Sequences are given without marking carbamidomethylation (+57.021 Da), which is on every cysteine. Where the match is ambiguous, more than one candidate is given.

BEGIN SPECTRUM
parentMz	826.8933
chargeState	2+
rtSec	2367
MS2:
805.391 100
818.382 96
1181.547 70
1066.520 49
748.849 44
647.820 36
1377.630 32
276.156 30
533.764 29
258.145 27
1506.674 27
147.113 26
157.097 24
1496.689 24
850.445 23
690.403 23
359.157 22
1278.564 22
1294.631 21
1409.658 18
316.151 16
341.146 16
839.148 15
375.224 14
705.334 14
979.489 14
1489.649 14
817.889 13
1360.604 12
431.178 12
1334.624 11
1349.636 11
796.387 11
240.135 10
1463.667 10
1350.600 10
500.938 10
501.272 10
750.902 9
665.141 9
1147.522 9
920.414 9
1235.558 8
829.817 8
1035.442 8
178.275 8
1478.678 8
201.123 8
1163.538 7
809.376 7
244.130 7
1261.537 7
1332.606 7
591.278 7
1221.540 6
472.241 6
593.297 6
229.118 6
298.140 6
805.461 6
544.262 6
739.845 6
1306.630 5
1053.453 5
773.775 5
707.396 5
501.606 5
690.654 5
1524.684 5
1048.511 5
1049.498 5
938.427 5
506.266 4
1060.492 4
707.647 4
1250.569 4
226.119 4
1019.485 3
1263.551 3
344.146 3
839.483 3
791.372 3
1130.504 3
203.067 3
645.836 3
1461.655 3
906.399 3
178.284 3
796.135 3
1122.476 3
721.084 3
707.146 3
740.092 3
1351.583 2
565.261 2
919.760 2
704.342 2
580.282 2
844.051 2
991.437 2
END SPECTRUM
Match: [+43.0058]-LSDLDSETRSMVEK
P(correct): 75%
Alternatives: another sequence or form [25%]
Fragment matches: 147.11 is y1+ | 276.16 is y2+ | 375.22 is y3+ | 506.27 is y4+ | 593.30 is y5+ | 850.45 is y7+ | 979.49 is y8+ | 1066.52 is y9+ | 533.76 is y9++ | 1181.55 is y10+ | 591.28 is y10++ | 1294.63 is y11+ | 647.82 is y11++ | 1409.66 is y12+ | 705.33 is y12++ | 1496.69 is y13+ | 748.85 is y13++ | 157.10 is b1+ | 244.13 is b2+ | 359.16 is b3+ | 472.24 is b4+ | 1060.49 is b9+ | 1147.52 is b10+ | 1278.56 is b11+ | 1377.63 is b12+ | 1506.67 is b13+ | 258.15 is y2-H2O+ | 1048.51 is y9-H2O+ | 1049.50 is y9-NH3+ | 1163.54 is y10-H2O+ | 1478.68 is y13-H2O+ | 739.85 is y13-H2O++ | 226.12 is b2-H2O+ | 341.15 is b3-H2O+ | 1130.50 is b10-NH3+ | 565.26 is b10-H2O++ | 1261.54 is b11-NH3+ | 1360.60 is b12-NH3+ | 1489.65 is b13-NH3+ | 1250.57 is a11+ | 1349.64 is a12+ | 817.89 is parent-H2O++ | 818.38 is parent-NH3++ | 201.12 is int(DL-CO) | 203.07 is int(SD) | 229.12 is int(DL) | 298.14 is int(SDL-H2O) | 316.15 is int(SDL) | 344.15 is int(DLD) | 431.18 is int(SDLD)

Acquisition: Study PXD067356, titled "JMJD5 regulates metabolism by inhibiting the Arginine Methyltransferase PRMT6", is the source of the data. Species in the dataset: Homo sapiens and Mus musculus. Conditions of this sample: genotype: JMJD5 catalytically dead mutant. The sample was digested using trypsin. Data were collected with HCD fragmentation on Orbitrap Fusion Lumos.